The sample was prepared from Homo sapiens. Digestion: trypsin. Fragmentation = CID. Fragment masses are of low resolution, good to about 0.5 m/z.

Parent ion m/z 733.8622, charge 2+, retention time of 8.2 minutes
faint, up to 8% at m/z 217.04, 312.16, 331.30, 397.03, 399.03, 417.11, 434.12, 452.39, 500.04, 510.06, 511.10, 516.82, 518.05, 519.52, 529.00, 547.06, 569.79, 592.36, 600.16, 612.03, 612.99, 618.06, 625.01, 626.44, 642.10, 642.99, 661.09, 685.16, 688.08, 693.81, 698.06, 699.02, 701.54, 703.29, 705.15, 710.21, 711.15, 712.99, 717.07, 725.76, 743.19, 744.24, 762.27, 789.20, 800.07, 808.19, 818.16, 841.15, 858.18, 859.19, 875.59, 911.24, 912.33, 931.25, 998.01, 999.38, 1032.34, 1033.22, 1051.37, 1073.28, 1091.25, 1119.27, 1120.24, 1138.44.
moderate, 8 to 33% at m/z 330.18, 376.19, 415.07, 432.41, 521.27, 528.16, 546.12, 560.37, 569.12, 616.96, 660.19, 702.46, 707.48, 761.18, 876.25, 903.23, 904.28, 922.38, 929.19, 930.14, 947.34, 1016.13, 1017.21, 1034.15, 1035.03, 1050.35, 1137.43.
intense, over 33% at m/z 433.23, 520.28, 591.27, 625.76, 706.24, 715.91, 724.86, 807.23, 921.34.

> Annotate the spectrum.
b(2): 217.04
b(3): 330.18
y(1): 376.19
b(4)-H2O: 399.03
b(4): 417.11
y(2): 433.23
y(2) 13C: 434.12
a(5): 518.05
y(3): 520.28
y(3) 13C: 521.27
b(5)-H2O: 528.16
b(5)-H2O 13C: 529.00
b(5): 546.12
y(9)-H2O(2+): 560.37
y(9)(2+): 569.12
y(4): 591.27
y(4) 13C: 592.36
y(10)-H2O(2+): 616.96
y(10)(2+): 625.76
b(6)-H2O: 642.10
b(6): 660.19
b(6) 13C: 661.09
y(5): 706.24
precursor-H2O(2+): 724.86
b(7)-H2O: 743.19
b(7)-NH3: 744.24
b(7): 761.18
b(7) 13C: 762.27
y(6): 807.23
y(6) 13C: 808.19
b(8)-H2O: 858.18
b(8): 876.25
y(7)-NH3: 904.28
y(7): 921.34
y(7) 13C: 922.38
b(9)-H2O: 929.19
b(9): 947.34
y(8)-H2O: 1032.34
y(8): 1050.35
y(8) 13C: 1051.37
b(11)-H2O: 1073.28
b(11): 1091.25
y(9): 1137.43
y(9) 13C: 1138.44

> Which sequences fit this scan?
{"SEISENTDASGK[TMT6plex]": "99%"}

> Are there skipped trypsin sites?
Count: 0.